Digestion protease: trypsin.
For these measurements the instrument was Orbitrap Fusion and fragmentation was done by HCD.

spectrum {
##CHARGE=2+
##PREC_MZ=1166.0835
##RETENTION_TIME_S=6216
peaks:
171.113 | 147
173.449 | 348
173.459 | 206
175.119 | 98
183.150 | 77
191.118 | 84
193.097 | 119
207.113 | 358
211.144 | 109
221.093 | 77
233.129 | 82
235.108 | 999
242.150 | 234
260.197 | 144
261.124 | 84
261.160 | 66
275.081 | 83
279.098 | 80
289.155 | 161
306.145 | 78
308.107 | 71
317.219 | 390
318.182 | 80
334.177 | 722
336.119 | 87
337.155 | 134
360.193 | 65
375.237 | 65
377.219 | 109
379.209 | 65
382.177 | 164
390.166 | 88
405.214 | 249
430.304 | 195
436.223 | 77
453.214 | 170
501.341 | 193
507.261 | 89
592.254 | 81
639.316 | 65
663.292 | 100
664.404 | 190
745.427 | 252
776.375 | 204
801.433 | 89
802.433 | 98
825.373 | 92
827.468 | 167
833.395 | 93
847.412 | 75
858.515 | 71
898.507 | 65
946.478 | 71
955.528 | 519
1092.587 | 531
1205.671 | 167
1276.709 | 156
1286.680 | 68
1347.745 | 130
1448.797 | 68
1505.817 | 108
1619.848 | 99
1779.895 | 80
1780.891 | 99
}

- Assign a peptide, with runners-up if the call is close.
  1) YAVAFC(cam)NGTAALHGAYYALGLK: 99%

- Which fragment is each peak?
  171.11  internal AV
207.11  a2
235.11  b2
242.15  internal AVA
260.20  y2
275.08  internal C(cam)N
308.11  internal FC(cam)
317.22  y3
318.18  internal VAF
334.18  b3
377.22  a4
379.21  internal ALHG
405.21  b4
430.30  y4
501.34  y5
664.40  y6
801.43  y16-H2O^2
827.47  y7
898.51  y8
955.53  y9
1092.59  y10
1205.67  y11
1276.71  y12
1347.75  y13
1448.80  y14
1505.82  y15
1619.85  y16
1779.90  y17
1780.89  y17 iso1